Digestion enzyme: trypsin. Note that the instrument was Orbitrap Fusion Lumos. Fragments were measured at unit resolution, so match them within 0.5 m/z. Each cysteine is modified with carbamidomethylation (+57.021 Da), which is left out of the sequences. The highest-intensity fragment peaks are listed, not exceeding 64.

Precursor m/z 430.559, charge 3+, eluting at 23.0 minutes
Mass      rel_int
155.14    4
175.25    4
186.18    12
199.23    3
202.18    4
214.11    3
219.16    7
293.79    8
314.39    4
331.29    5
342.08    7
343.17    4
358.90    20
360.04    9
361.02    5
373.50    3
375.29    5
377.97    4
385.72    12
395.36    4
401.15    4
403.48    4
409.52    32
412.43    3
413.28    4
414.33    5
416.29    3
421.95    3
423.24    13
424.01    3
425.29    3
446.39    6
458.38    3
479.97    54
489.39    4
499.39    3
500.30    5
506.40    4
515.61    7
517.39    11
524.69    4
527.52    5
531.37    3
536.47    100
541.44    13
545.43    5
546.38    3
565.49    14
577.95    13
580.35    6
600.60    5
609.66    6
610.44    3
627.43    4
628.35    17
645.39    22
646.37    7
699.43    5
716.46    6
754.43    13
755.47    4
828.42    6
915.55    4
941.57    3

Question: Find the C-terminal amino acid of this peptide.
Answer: Residue: arginine (R).

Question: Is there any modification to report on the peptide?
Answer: Yes - oxidation on M2.

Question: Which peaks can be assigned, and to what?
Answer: y9++ = 536.47 | y8++ = 479.97 | y5 or b6 = 645.39 | y6++ = 358.90 | y5-NH3 = 628.35 | y7++ = 423.24 | y4 = 517.39 | b2 = 219.16 | y6 = 716.46 | y2 = 331.29 | y4-NH3 = 500.30 | y1 = 175.25

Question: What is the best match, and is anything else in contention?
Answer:
1. AM[Oxidation]ILEAQGERR (prob. 99%)

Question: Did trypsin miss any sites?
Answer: The count is 1, after R10.